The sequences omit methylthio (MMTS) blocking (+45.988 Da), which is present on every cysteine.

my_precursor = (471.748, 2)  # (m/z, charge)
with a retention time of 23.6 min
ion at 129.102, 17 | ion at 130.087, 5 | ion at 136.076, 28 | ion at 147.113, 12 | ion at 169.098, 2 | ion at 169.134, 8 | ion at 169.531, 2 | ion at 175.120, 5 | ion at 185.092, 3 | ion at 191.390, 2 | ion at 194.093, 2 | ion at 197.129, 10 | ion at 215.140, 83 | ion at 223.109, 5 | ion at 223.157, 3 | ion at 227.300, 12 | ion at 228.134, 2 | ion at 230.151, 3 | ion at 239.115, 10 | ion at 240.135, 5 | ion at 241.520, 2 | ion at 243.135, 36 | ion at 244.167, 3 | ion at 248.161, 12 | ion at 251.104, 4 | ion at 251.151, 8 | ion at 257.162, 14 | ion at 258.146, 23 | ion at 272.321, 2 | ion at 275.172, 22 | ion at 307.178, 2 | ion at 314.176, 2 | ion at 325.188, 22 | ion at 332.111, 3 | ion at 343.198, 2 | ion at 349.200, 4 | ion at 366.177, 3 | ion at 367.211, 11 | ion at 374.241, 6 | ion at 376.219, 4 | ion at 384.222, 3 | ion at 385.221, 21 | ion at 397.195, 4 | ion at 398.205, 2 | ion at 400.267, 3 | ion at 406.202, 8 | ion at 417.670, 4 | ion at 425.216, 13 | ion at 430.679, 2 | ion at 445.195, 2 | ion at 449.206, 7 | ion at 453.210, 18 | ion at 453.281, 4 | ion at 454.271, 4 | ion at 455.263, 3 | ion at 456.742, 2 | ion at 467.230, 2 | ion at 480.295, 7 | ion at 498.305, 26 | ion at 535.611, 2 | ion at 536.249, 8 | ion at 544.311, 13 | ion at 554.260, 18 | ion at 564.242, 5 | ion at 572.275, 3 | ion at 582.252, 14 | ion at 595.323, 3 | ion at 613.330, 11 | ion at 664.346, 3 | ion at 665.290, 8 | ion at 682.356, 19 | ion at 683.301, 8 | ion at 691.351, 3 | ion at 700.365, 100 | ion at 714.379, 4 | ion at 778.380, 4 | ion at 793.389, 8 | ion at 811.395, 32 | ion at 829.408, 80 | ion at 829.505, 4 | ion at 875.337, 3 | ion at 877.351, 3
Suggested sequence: IESDLHTK
Match confidence: confident
Formula: C40H67N11O15 | Intensity explained: 60% | Bond coverage: 7 of 7 | Organism: Arabidopsis thaliana | Neutral mass: 941.481 Da | Order not fixed by the main ion series: none
Peaks accounted for:
- 147.11: y(1)
- 248.16: y(2)
- 385.22: y(3)
- 498.31: y(4)
- 613.33: y(5)
- 700.37: y(6)
- 829.41: y(7)
- 243.14: b(2)
- 445.20: b(4)
- 129.10: y(1)-H2O
- 130.09: y(1)-NH3
- 230.15: y(2)-H2O
- 367.21: y(3)-H2O
- 480.30: y(4)-H2O
- 595.32: y(5)-H2O
- 682.36: y(6)-H2O
- 811.40: y(7)-H2O
- 406.20: y(7)-H2O(2+)
- 778.38: b(7)-H2O
- 215.14: a(2)
- 223.16: internal LH-CO
- 239.12: internal HT
- 251.15: internal LH
- 332.11: internal ESD
- 366.18: internal DLH
- 453.21: internal SDLH

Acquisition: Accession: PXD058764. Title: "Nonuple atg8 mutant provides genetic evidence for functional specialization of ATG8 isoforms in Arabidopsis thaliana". The sample originates from Arabidopsis thaliana. Conditions of this sample: strain: Col-0; material: seedlings, 7-day-old; extract: streptavidin pull-down of biotinylated proteins, on-bead trypsin digest. Enzyme: trypsin. Fragmentation by HCD; spectra measured on Orbitrap Exploris 480.